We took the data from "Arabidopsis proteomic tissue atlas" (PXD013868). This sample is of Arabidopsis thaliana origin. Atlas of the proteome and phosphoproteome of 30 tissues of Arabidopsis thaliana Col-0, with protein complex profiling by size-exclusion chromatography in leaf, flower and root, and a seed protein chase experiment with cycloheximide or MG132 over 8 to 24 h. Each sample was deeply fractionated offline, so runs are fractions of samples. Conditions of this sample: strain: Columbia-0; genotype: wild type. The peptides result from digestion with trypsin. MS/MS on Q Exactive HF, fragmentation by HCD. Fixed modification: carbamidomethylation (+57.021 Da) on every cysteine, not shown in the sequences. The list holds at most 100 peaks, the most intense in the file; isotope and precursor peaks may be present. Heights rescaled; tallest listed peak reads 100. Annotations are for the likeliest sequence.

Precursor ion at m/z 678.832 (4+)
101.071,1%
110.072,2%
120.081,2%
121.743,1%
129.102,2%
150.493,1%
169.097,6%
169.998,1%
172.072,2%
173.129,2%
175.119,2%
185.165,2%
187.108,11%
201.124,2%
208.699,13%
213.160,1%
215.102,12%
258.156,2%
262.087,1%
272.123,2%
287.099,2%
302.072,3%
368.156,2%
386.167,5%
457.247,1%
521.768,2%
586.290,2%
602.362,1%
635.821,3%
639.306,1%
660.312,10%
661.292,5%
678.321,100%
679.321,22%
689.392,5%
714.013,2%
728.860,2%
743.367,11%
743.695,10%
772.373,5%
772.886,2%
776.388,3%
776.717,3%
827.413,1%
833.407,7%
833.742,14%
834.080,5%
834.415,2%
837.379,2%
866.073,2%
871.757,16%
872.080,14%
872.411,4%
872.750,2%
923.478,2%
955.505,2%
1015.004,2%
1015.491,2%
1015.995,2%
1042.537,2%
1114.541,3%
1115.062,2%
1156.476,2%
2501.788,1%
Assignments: y24+++ (871.757), y23+++ 13C (833.742), b2+ (215.102), y20+++ (743.367), a2+ (187.108), y20+++ 13C (743.695), y23+++ (833.407), y6+ (689.392), y14++ (772.373), b4+ (386.167), y23+++ 13C2 (834.080), y21+++ 13C (776.717), y21+++ (776.388), y11++ (635.821), y20++ (1114.541), b4-H2O+ (368.156), DGN internal (287.099), y18++ (1015.004), y10++ (586.290), y1+ (175.119), y9++ (521.768), y13++ (728.860), GN internal (172.072), y8+ (955.505), y23+++ 13C3 (834.415), imm H (110.072), y9+ (1042.537), b3+ (272.123), y5+ (602.362), imm Q (101.071), y17+++ (639.306)
Best match: VDGNVAQLDKESGEVESEHSGLKER
Conf.: confident
PTMs: none; Bonds covered: 16 of 24; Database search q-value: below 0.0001; Observed mass: 2711.299 Da